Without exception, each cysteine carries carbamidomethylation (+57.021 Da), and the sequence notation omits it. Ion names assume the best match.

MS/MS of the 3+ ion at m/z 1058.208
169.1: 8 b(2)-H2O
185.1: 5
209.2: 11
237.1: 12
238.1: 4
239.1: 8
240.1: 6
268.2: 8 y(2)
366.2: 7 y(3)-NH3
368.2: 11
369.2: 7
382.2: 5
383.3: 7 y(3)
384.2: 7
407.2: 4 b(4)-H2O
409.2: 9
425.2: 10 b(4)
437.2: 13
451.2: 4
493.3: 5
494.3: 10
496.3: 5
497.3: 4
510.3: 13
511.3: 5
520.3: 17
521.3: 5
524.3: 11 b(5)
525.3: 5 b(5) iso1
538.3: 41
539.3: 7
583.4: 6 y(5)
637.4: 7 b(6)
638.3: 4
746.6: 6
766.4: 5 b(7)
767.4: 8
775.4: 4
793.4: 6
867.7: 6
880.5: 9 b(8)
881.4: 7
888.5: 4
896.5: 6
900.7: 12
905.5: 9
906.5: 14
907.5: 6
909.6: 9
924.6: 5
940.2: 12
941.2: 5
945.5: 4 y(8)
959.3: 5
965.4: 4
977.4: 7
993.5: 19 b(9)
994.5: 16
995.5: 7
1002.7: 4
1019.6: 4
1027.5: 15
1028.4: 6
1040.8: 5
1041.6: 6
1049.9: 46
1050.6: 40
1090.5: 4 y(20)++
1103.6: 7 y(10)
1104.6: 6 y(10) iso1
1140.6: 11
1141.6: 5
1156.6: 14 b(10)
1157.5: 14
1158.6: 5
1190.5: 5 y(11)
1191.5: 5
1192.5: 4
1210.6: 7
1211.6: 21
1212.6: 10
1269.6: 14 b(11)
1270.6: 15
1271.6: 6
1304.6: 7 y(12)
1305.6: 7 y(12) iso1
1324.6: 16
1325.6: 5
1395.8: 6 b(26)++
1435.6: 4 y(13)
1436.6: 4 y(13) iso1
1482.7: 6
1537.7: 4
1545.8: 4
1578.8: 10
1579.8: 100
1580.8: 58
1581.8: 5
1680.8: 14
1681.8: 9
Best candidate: VSTHVIENIYLPAAQTMNSGTFNTTVDIK[Label:13C(6)15N(2)] - very high
Molecular formula: C133[13C]6H222N34[15N]2O46S
Theoretical neutral mass: 3171.6002 Da
Precursor neutral mass: 3171.602 Da

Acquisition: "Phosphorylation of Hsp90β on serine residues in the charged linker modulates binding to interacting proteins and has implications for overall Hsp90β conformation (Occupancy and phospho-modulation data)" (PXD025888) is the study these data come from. Sample organism: Homo sapiens. Acquired on Orbitrap Fusion. Fragments were measured at unit resolution, so match them within 0.5 m/z.